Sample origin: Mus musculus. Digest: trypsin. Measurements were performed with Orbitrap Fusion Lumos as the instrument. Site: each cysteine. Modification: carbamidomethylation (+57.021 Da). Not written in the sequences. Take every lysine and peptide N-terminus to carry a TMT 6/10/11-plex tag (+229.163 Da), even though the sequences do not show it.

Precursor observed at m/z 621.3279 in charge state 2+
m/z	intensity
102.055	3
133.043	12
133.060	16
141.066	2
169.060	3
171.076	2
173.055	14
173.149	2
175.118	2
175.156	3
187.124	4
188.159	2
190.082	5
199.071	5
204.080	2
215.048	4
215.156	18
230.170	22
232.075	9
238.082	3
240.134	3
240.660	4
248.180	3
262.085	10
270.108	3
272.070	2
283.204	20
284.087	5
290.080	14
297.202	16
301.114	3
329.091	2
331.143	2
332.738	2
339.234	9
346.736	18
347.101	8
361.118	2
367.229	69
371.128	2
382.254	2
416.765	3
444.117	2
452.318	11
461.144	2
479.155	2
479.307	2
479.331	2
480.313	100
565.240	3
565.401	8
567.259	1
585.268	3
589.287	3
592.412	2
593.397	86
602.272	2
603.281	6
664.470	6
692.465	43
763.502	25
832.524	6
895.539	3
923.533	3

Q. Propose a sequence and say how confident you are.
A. HIIVACEGN (near certain)

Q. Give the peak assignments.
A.
mz,ion
133.06,y1
190.08,y2
479.16,y4
367.23,b1
480.31,b2
593.40,b3
692.47,b4
346.74,b4++
763.50,b5
382.25,b5++
923.53,b6
173.06,y2-NH3
301.11,y3-H2O
461.14,y4-H2O
339.23,a1
452.32,a2
565.40,a3
664.47,a4
895.54,a6
204.08,int AC-CO
232.08,int AC
262.09,int CE-CO
272.07,int CE-H2O
290.08,int CE
329.09,int CEG-H2O
331.14,int VAC
347.10,int CEG
361.12,int ACE
102.06,Imm-E
133.04,Imm-C(cam)
230.17,intact tag

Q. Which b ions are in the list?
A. b1, b2, b3, b4, b5 and b6.

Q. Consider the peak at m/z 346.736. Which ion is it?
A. The identity of the m/z 346.736 peak is b4++: the first 4 residues (HIIV), charge 2+.

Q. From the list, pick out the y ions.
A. y1, y2 and y4.

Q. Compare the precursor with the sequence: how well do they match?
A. m/z (calc) = 621.3291; error = -2.0 ppm.